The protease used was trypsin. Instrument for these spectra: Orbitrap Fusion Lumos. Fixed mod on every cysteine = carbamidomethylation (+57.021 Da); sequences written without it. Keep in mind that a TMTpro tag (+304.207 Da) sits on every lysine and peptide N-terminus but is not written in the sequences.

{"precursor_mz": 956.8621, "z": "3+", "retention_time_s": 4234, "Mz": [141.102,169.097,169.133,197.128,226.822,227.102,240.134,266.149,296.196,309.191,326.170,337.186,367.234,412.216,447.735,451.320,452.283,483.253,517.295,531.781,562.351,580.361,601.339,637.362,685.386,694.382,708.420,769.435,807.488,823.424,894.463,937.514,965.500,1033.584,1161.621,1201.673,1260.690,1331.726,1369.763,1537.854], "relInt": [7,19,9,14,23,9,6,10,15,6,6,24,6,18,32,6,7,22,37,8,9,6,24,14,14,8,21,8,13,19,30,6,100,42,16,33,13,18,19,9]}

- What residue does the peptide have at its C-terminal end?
  Lysine, i.e. K.

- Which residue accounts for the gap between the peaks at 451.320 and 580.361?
  A difference of 129.041 is observed; it matches threonine (T) with formylation, residue mass 129.043.

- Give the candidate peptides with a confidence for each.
  FGQGEAAPVVAPAPAPAPEVQT[Formyl]K (90%)

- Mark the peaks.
  y1 = 451.320 | y2 = 580.361 | y3 = 708.420 | y4 = 807.488 | y6 = 1033.584 | y6^2+ = 517.295 | y8 = 1201.673 | y8^2+ = 601.339 | y10 = 1369.763 | y10^2+ = 685.386 | y12 = 1537.854 | y12^2+ = 769.435 | b1 = 452.283 | b3 = 637.362 | b4 = 694.382 | b5 = 823.424 | b6 = 894.463 | b7 = 965.500 | b9 = 1161.621 | b10 = 1260.690 | b11 = 1331.726 | y2-18 = 562.351 | internal AP-28 = 141.102 | internal AP = 169.097 | internal PV-28 = 169.133 | internal PV = 197.128 | internal PE = 227.102 | internal AAP = 240.134 | internal PAP = 266.149 | internal PVV = 296.196 | internal PEV = 326.170 | internal APAP = 337.186 | internal APVV = 367.234

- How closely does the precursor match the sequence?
  That is an error of -1.2 ppm, since the calculated m/z is 956.8632.